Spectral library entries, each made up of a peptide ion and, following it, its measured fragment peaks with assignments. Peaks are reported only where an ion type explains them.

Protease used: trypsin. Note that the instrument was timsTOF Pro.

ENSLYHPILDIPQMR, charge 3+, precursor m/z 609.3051
'306.155' '7' "y(2)"
'380.185' '7' "y(6) 2+"
'531.264' '100' "y(4)"
'541.798' '8' "y(9) 2+"
'644.348' '18' "y(5)"
'872.456' '16' "y(7)"
'985.543' '8' "y(8)"
'1049.534' '12' "b(9)-H2O"
'1082.587' '32' "y(9)"
Chance of being right: 0.99

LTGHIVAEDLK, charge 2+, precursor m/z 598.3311
'381.221' '26' "a(4)"
'409.219' '71' "b(4)"
'504.274' '63' "y(4)"
'522.298' '24' "b(5)"
'533.277' '27' "y(10)-NH3 2+"
'541.790' '100' "y(10) 2+"
'787.462' '33' "y(7)"
'918.452' '30' "b(9)-H2O"
'936.474' '33' "b(9)"
'1082.573' '95' "y(10)"
Chance of being right: 0.98